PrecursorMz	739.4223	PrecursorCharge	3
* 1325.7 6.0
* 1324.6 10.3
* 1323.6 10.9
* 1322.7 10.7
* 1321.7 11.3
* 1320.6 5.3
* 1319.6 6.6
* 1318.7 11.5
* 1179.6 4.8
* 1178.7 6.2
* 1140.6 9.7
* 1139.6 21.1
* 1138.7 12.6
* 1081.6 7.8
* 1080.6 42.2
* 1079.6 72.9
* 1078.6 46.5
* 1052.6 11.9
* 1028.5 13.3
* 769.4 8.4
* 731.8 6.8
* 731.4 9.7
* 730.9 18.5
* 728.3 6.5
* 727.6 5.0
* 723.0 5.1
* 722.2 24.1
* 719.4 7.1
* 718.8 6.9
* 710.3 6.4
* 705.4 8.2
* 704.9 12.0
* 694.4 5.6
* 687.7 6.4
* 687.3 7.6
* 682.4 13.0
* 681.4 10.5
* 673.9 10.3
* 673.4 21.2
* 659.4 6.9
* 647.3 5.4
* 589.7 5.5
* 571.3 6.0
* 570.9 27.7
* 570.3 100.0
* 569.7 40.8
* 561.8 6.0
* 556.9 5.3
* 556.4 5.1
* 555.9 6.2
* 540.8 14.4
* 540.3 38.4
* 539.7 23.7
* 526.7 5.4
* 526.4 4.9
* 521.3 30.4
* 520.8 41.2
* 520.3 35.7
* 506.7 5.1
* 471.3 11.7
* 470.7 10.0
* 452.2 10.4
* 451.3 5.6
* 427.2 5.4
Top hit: (tmtpro)-APHTTQVVPGGSVTEK(tmtpro)
Chance of being right: 0.90
Elemental formula: C85[13C]14H164N22[15N]4O30 | Cleavages seen: 5 of 15 | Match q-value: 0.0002 | Measured neutral mass: 2215.245 Da
Fragment matches: 451.3 is y1; 681.4 is y3; 1078.6 is y8; 540.3 is y8^2; 589.7 is y9^2; 470.7 is b6^2; 520.8 is b7^2; 1138.7 is b8; 570.3 is b8^2

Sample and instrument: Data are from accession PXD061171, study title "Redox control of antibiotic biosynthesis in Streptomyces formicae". The biological material was derived from Streptomyces formicae. The sample: material: whole-cell biomass; medium: SFM agar; time: 5 days growth. enzyme=trypsin. Spectra from Orbitrap Eclipse, fragmentation method CID. Fragment masses are of low resolution, good to about 0.5 m/z.